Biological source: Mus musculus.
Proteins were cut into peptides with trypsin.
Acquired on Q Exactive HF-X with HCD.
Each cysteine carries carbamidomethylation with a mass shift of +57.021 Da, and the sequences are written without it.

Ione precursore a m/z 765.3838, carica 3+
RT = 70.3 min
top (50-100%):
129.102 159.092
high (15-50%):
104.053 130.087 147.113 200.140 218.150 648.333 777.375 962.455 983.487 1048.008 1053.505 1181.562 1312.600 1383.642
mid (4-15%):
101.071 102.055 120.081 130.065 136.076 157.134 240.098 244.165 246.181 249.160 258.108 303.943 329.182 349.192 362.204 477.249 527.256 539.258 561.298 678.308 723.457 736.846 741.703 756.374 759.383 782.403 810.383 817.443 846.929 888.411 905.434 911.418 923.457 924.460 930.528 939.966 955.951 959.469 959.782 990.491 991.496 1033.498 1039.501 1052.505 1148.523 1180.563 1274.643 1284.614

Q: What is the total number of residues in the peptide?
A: It has 20 residues.

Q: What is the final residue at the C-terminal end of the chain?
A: Lysine, symbol K.

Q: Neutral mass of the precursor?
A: It comes to 2293.130 Da, via (m/z − 1.00728) × 3.

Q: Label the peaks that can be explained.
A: 101.07 is imm(Q); 102.06 is imm(E); 104.05 is imm(M); 129.10 is y1-18; 130.09 is y1-17; 147.11 is y1; 159.09 is imm(W); 200.14 is b2; 246.18 is y2; 329.18 is b3; 741.70 is y19^3+; 759.38 is parent-18^3+; 782.40 is y14^2+; 817.44 is y7; 846.93 is y15^2+; 911.42 is b16^2+; 930.53 is y8; 939.97 is y16^2+; 983.49 is y17^2+; 1039.50 is y18-17^2+; 1048.01 is y18^2+

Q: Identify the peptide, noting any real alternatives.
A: AKESWEMSSAEKLEQSNIVK
Assignment confidence: high, 99%